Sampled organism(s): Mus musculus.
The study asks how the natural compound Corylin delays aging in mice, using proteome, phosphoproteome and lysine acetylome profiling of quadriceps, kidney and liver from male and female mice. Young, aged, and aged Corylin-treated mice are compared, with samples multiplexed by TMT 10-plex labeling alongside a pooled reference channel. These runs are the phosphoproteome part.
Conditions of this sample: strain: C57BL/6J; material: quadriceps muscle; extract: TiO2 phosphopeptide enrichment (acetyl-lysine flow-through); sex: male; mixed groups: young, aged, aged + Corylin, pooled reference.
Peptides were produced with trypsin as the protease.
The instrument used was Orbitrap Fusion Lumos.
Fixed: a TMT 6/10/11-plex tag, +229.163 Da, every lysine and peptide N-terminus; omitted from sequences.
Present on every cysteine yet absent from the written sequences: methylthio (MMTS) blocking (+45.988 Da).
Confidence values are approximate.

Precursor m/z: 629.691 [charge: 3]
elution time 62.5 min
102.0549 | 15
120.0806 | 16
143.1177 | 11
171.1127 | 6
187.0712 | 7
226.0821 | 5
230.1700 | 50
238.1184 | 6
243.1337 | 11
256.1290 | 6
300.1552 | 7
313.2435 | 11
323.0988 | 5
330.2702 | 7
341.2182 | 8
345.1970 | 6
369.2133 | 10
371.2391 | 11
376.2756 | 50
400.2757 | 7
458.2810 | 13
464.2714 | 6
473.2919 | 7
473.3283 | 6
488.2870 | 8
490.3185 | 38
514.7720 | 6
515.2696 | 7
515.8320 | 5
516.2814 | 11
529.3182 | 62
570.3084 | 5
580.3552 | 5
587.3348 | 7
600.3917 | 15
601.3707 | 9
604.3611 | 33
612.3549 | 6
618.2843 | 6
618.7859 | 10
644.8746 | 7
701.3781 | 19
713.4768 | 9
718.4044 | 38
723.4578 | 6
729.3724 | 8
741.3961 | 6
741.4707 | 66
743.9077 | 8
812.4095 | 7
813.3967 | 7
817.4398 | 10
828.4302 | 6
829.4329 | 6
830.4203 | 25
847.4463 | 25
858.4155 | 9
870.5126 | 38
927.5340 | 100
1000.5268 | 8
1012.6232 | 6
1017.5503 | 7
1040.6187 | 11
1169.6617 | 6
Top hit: GIEVIEGLENNNK (firm)
Calculated mass: 1886.0515 Da
Share of listed intensity explained: 71%
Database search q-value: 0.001
Organism: Mus musculus
Termini: one end was not made by the enzyme
Order taken from the database: G1-I2, V4-I5
Peak labels:
y1	376.28
y2	490.32
y3	604.36
y4	718.40
y5	847.45
y7	1017.55
b2	400.28
b3	529.32
b5	741.47
b6	870.51
b7	927.53
b8	1040.62
b9	1169.66
y2-NH3	473.29
y3-NH3	587.33
y4-NH3	701.38
y5-H2O	829.43
y5-NH3	830.42
y7-NH3	1000.53
b5-H2O	723.46
a5	713.48
a8	1012.62
internal GL-CO	143.12
internal GL	171.11
internal EG	187.07
internal IE	243.13
internal IEG	300.16
imm(E)	102.05
intact tag	230.17